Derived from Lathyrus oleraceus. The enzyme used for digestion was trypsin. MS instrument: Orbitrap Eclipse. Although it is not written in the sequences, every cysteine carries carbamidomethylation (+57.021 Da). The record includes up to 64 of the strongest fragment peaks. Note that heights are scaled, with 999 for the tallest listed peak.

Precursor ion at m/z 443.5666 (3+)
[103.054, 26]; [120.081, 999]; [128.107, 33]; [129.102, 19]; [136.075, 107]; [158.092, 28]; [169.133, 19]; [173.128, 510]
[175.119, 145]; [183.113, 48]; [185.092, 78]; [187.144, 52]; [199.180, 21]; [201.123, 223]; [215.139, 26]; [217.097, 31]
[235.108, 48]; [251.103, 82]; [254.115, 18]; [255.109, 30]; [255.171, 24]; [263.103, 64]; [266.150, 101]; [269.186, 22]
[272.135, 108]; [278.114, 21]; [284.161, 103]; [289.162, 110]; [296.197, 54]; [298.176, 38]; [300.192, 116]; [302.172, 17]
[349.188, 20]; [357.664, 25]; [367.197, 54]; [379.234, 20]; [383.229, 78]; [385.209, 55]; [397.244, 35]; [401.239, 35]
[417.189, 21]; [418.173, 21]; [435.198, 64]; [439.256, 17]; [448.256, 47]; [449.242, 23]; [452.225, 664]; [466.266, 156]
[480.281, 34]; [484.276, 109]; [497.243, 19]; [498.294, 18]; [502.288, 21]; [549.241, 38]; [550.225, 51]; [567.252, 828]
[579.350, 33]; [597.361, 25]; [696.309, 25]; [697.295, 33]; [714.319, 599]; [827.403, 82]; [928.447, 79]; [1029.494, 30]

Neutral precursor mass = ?
The calculation (m/z − 1.00728) × 3 returns 1327.678 Da.

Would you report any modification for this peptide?
No, none to report.

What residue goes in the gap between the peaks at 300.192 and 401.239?
The spacing comes out at 101.047. That corresponds to threonine (T), residue mass 101.048.

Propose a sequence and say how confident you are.
  SLVTTLFDYNR 0.99

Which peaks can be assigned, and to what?
120.081 [Imm-F]; 136.075 [Imm-Y]; 158.092 [y1-NH3]; 173.128 [a2]; 175.119 [y1]; 183.113 [b2-H2O]; 187.144 [int TL-CO]; 201.123 [b2]; 215.139 [int TL]; 235.108 [int FD-CO]; 263.103 [int FD]; 272.135 [y2-NH3]; 278.114 [int YN]; 284.161 [int VTT-H2O]; 289.162 [y2]; 300.192 [b3]; 302.172 [int VTT]; 357.664 [y5^2]; 383.229 [b4-H2O]; 401.239 [b4]; 435.198 [y3-NH3]; 452.225 [y3]; 484.276 [b5-H2O]; 502.288 [b5]; 549.241 [y4-H2O]; 550.225 [y4-NH3]; 567.252 [y4]; 597.361 [b6-H2O]; 696.309 [y5-H2O]; 697.295 [y5-NH3]; 714.319 [y5]; 827.403 [y6]; 928.447 [y7]; 1029.494 [y8]

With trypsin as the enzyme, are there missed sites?
None present.

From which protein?
Protein TIC 214 (ycf1, A0A0F6NG81, Pisum sativum), residues 322 to 332 (not unique: other genes encoding it, 4).

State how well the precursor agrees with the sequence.
Calculated m/z 443.5663 implies an error of +0.6 ppm.

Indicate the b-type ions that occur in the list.
b2, b3, b4 and b5.